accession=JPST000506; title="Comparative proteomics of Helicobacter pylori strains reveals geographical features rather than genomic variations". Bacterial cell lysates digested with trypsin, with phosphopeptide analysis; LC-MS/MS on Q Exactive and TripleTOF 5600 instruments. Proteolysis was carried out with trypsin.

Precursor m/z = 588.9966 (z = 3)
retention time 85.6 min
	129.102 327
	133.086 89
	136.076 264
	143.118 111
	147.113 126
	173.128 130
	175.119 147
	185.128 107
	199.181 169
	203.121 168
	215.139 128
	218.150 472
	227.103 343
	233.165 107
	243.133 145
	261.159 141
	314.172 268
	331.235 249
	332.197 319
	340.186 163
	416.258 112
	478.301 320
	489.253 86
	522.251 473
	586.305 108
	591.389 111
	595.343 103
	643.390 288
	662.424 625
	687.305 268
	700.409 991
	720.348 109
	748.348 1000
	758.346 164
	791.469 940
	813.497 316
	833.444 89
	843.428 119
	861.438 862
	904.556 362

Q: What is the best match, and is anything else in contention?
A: KTYEPEILEALFIAK
Probability: 99%
Other candidates: none

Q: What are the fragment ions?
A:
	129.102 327 [y_1-18]
	133.086 89 [unassigned]
	136.076 264 [immonium Y]
	143.118 111 [unassigned]
	147.113 126 [y_1]
	173.128 130 [unassigned]
	175.119 147 [unassigned]
	185.128 107 [internal-AL]
	199.181 169 [unassigned]
	203.121 168 [unassigned]
	215.139 128 [unassigned]
	218.150 472 [y_2]
	227.103 343 [internal-EP]
	233.165 107 [internal-LF-28]
	243.133 145 [internal-EI]
	261.159 141 [internal-LF]
	314.172 268 [internal-LEA]
	331.235 249 [y_3]
	332.197 319 [internal-ALF]
	340.186 163 [internal-PEI]
	416.258 112 [unassigned]
	478.301 320 [y_4]
	489.253 86 [unassigned]
	522.251 473 [b_4]
	586.305 108 [unassigned]
	591.389 111 [y_5]
	595.343 103 [unassigned]
	643.390 288 [unassigned]
	662.424 625 [y_6]
	687.305 268 [unassigned]
	700.409 991 [unassigned]
	720.348 109 [a_6]
	748.348 1000 [b_6]
	758.346 164 [unassigned]
	791.469 940 [y_7]
	813.497 316 [unassigned]
	833.444 89 [a_7]
	843.428 119 [b_7-18]
	861.438 862 [b_7]
	904.556 362 [y_8]
Probable co-eluting peptide: ITYC[Carbamidomethyl]DALIIGGGLAGLR (3+), giving 175.119 (y_1), 215.139 (b_2), 416.258 (y_4), 643.390 (y_7), 700.409 (y_8), 813.497 (y_9)